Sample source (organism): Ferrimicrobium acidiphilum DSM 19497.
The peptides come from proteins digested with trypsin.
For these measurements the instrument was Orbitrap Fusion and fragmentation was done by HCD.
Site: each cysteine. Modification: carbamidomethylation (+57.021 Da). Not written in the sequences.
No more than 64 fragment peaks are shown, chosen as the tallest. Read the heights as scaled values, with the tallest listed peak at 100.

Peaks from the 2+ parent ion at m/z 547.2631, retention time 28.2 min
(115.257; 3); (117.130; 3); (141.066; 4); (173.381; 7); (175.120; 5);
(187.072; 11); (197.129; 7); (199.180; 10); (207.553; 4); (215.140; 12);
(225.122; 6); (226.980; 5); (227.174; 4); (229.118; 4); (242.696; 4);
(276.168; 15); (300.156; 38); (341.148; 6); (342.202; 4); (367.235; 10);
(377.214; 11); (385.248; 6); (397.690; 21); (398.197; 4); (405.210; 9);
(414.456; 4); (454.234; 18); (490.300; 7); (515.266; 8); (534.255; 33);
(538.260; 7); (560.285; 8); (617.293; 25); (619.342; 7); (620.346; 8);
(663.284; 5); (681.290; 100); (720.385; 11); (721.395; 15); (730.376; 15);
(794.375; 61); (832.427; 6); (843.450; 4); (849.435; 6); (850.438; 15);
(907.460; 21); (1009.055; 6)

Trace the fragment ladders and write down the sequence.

Neutral mass 1092.512 Da (precursor m/z 547.2631, 2+).

y ions read from the C-terminal end; the starting point is water plus a proton (19.018):
y1 175.120: +156.102 = R
y2 276.168: +101.048 = T
y3 405.210: +129.042 = E
y4 534.255: +129.045 = E
y5 681.290: +147.035 = M(+15.99)
y6 794.375: +113.085 = L/I
y7 907.460: +113.085 = L/I
From the end of the y ladder to the whole peptide (MH+): 186.06 = possibly A + D, or E + G

b ladder from the N-terminus, baseline proton = 1.007:
b? 187.072: +186.065 = possibly W, or A + D, or E + G
b? 300.156: +113.084 = L/I

Combined: <186.065>LLM[Oxidation]EETR. These steps give only the mass of each gap. L = Leu or Ile.

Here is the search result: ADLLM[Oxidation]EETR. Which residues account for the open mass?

186.065: AD, 186.064 by calculation
Its calculated mass is 1092.512 Da, and the precursor gives 1092.512.

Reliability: 99%
Fragment matches:
* 175.120 = y1
* 276.168 = y2
* 405.210 = y3
* 534.255 = y4
* 681.290 = y5
* 341.148 = y5^2
* 794.375 = y6
* 397.690 = y6^2
* 907.460 = y7
* 454.234 = y7^2
* 187.072 = b2
* 300.156 = b3
* 617.293 = y5-CH4SO
* 663.284 = y5-H2O
* 730.376 = y6-CH4SO
* 515.266 = p-CH4SO^2
* 538.260 = p-H2O^2
* 199.180 = internal-LL-CO
* 227.174 = internal-LL
* 229.118 = internal-DL
* 342.202 = internal-DLL
Probably mixed in: ELETELTTR (2+, m/z 546.28): y3 377.214, y4 490.300, y5 619.342, y7 849.435